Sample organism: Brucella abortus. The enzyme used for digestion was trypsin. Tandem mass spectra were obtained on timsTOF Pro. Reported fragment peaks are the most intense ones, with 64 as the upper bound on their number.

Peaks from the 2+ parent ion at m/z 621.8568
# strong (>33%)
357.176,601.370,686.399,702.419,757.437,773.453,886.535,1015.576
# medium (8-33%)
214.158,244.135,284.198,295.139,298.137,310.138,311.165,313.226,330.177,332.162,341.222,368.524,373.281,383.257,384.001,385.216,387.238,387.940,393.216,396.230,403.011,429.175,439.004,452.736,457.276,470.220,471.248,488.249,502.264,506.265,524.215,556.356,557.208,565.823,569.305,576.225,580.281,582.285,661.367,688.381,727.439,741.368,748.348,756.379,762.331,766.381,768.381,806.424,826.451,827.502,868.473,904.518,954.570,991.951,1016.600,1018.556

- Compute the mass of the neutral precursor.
  Neutral mass: 1241.699 Da; formula: (m/z − 1.00728) × 2.

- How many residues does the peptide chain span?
  The peptide has 11 residues.

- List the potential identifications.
  NLELATIIAER
Estimated probability: 0.99
Competing matches: none in contention

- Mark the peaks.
  601.370 [y5], 702.419 [y6], 773.453 [y7], 886.535 [y8], 1015.576 [y9], 357.176 [b3], 471.248 [y4-NH3]

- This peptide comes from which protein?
  Hypoxanthine phosphoribosyltransferase (hpt, Q57AR9), residues 22 to 32.

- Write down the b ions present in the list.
  b3.

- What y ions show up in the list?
  y5, y6, y7, y8 and y9.

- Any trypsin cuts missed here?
  Zero missed sites.